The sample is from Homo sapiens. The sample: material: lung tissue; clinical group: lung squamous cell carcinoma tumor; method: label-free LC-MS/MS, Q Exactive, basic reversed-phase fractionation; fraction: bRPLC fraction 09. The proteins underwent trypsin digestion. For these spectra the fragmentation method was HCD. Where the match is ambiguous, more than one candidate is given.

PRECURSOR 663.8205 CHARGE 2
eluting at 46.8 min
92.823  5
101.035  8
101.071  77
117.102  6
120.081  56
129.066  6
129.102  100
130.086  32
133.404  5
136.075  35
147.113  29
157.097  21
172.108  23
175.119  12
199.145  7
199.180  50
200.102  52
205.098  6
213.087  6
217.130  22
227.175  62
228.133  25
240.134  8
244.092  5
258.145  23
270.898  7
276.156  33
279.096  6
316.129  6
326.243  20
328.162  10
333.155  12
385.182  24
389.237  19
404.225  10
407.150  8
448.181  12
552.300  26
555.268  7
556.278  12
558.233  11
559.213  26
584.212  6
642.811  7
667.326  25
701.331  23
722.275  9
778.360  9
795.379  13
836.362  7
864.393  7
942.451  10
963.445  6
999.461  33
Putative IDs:
* [+43.0058]-GVQGFQDYIEK, very high
Chemical formula: C59H87N15O20 | Precursor error: +1.0 ppm | Organism: Homo sapiens | Neutral mass: 1325.626 Da
Interpreted peaks:
- 101.035: b1
- 101.071: imm Q
- 120.081: imm F
- 129.102: y1-H2O
- 130.086: y1-NH3
- 136.075: imm Y
- 147.113: y1
- 172.108: a2
- 200.102: b2
- 205.098: int GF
- 228.133: int VQ
- 244.092: int QD
- 258.145: y2-H2O
- 276.156: y2
- 279.096: int DY
- 328.162: b3
- 333.155: int QGF
- 385.182: b4
- 389.237: y3
- 448.181: int GFQD
- 552.300: y4
- 555.268: y9-H2O 2+
- 667.326: y5
- 778.360: y6-NH3
- 795.379: y6
- 942.451: y7